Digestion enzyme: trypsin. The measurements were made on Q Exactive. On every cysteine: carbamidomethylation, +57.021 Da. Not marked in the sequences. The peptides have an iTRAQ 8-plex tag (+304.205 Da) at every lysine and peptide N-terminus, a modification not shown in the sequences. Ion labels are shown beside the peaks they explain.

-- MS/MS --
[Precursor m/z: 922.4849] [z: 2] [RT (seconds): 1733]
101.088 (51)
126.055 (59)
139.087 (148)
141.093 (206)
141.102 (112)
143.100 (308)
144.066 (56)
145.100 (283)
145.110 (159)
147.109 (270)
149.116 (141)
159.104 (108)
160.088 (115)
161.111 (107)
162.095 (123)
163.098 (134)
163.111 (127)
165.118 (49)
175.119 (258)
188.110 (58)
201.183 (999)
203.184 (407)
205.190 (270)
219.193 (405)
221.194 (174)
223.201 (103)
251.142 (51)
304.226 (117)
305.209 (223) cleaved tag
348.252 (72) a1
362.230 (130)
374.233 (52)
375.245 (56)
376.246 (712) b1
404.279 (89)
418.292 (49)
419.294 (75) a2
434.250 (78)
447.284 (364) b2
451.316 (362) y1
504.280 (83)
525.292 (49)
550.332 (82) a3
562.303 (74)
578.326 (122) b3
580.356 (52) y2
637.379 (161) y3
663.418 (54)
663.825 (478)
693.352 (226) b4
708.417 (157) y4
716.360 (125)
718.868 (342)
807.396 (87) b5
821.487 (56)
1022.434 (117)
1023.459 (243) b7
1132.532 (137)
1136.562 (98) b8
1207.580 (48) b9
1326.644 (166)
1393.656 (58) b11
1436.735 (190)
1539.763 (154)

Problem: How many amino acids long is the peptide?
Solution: A total of 12 residues.

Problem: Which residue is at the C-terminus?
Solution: Lysine, written K.

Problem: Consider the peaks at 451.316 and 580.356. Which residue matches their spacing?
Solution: It works out to 129.040, which fits glutamate (E) (residue mass 129.043).

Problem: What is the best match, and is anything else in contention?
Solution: AAMDNSEIAGEK
Estimated confidence: 99%

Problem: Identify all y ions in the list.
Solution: y1, y2, y3 and y4.

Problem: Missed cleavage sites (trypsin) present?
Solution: No, none.